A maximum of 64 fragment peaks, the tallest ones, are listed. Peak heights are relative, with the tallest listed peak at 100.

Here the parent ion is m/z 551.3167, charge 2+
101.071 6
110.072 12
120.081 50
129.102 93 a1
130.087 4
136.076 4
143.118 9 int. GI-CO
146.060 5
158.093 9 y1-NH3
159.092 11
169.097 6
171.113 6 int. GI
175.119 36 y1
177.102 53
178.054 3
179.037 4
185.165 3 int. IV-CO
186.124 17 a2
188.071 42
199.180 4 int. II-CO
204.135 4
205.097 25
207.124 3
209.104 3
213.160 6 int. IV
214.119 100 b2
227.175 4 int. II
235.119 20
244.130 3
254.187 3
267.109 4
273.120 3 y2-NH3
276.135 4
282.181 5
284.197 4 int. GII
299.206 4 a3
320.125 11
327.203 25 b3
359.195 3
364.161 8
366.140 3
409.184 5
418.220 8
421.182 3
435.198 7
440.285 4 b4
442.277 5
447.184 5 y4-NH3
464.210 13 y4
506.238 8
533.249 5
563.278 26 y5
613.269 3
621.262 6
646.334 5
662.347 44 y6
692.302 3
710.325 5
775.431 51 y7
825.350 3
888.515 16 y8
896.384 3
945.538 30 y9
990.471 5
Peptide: [Carbamyl]-IGIIVVSSDR
ID confidence: 85%
Modified residues: carbamylation on the N-terminus
Molecular formula: C47H84N14O16
Error: -0.1 ppm
Share of listed intensity explained: 58%
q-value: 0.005
From protein: ATP synthase gamma chain (atpG, A0A177LX44)

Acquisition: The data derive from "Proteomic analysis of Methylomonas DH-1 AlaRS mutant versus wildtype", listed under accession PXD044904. The sample was obtained from Methylomonas sp. The sample: strain: DH-1; material: cells; medium: nitrate mineral salts medium with 20% methane. The protease here was trypsin. Precursors were fragmented using HCD; instrument: Q Exactive Plus.